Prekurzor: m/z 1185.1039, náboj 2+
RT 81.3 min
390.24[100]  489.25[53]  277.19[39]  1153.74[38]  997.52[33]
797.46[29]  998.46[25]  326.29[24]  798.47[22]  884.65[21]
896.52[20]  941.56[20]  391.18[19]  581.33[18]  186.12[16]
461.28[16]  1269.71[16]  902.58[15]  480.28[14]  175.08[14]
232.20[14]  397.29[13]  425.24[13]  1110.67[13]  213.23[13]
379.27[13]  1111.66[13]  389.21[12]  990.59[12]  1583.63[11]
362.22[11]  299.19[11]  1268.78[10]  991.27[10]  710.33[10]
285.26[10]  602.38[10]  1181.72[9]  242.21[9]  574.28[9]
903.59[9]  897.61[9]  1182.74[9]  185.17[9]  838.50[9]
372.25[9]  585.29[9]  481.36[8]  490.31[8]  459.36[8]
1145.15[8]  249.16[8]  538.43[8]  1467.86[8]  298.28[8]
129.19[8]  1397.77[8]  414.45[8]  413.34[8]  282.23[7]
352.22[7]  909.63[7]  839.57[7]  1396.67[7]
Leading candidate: M(ox)ELVLK(cam)DAQSALTVSETTFGR
Chance of being right: 0.70
Runners-up: other [0.30]
Fragment annotation:
390.24[100] [b3]  489.25[53] [b4]  277.19[39] [b2]  1153.74[38] [?]  997.52[33] [y9]
797.46[29] [y7]  998.46[25] [y9 iso1]  326.29[24] [?]  798.47[22] [?]  884.65[21] [y16^2 or b7-18]
896.52[20] [y8]  941.56[20] [?]  391.18[19] [b3 iso1]  581.33[18] [y5]  186.12[16] [?]
461.28[16] [a4]  1269.71[16] [?]  902.58[15] [b7]  480.28[14] [y4]  175.08[14] [y1]
232.20[14] [y2]  397.29[13] [?]  425.24[13] [?]  1110.67[13] [y10]  213.23[13] [?]
379.27[13] [y3]  1111.66[13] [?]  389.21[12] [?]  990.59[12] [y18^2]  1583.63[11] [?]
362.22[11] [a3 or y3-17]  299.19[11] [?]  1268.78[10] [y12]  991.27[10] [?]  710.33[10] [y6]
285.26[10] [?]  602.38[10] [b5]  1181.72[9] [y11]  242.21[9] [?]  574.28[9] [?]
903.59[9] [b7 iso1]  897.61[9] [y8 iso1]  1182.74[9] [y11 iso1]  185.17[9] [?]  838.50[9] [?]
372.25[9] [b3-18]  585.29[9] [?]  481.36[8] [?]  490.31[8] [b4 iso1]  459.36[8] [?]
1145.15[8] [?]  249.16[8] [a2]  538.43[8] [?]  1467.86[8] [y14]  298.28[8] [?]
129.19[8] [?]  1397.77[8] [?]  414.45[8] [?]  413.34[8] [?]  282.23[7] [?]
352.22[7] [?]  909.63[7] [?]  839.57[7] [?]  1396.67[7] [y13]

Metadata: Experimental condition: organism: Salmonella enterica serovar Typhimurium; material: cells; medium: M9CA medium with glucose. The digestion used trypsin. Measurements were performed with Orbitrap Fusion Lumos as the instrument. Fragment masses are of low resolution, good to about 0.5 m/z.